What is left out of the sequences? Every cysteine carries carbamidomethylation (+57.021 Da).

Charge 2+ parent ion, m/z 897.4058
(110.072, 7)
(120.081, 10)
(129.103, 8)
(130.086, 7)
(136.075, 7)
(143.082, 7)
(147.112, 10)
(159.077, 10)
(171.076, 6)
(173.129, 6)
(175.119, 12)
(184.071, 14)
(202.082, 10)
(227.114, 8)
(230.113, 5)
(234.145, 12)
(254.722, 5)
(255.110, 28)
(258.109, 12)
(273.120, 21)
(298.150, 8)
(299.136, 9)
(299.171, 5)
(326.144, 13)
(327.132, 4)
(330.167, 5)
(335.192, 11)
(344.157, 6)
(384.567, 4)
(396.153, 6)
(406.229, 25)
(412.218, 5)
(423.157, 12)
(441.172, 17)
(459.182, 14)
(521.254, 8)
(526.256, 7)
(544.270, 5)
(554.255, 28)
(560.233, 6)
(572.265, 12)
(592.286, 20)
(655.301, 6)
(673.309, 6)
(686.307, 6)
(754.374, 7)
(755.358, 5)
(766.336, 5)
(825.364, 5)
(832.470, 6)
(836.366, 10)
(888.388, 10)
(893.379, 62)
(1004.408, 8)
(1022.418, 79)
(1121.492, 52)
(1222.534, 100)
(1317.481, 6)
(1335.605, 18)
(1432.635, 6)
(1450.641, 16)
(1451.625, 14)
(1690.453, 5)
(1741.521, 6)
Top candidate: GGSAADLTVEGEDADATSK - 0.99
Elemental formula: C71H116N20O34
Calculated monoisotopic mass: 1792.7963 Da
Mass error: +0.4 ppm
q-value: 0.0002
Protein: AHNAK nucleoprotein (ahnak, F1QZ50)
Protein positions: 6239-6257
Observed mass: 1792.797 Da
Order not fixed by the main ion series: G1-S3, E12-D13
Assigned peaks:
* 129.10 = y1-18
* 130.09 = y1-17
* 143.08 = int AA
* 147.11 = y1
* 159.08 = int SA
* 184.07 = b3-18
* 202.08 = b3
* 230.11 = int SAA
* 234.15 = y2
* 255.11 = b4-18
* 258.11 = int AAD
* 273.12 = b4
* 326.14 = b5-18
* 330.17 = int DLT
* 335.19 = y3
* 344.16 = b5
* 406.23 = y4
* 441.17 = b6-18
* 459.18 = b6
* 521.25 = y5
* 544.27 = a7
* 554.26 = b7-18
* 572.27 = b7
* 592.29 = y6
* 655.30 = b8-18
* 673.31 = b8
* 754.37 = b9-18
* 836.37 = y8
* 888.39 = prec-18^2+
* 893.38 = y9
* 1004.41 = y10-18
* 1022.42 = y10
* 1121.49 = y11
* 1222.53 = y12
* 1335.61 = y13
* 1432.64 = y14-18
* 1450.64 = y14

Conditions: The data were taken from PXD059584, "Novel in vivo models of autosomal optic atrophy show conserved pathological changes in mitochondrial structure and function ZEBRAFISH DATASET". The material is from Danio rerio. Recorded for this sample: material: larval heads. Cleaved with trypsin. Instrument: Q Exactive. Processing: isotope clusters collapsed and converted to charge 1; other peaks left as measured.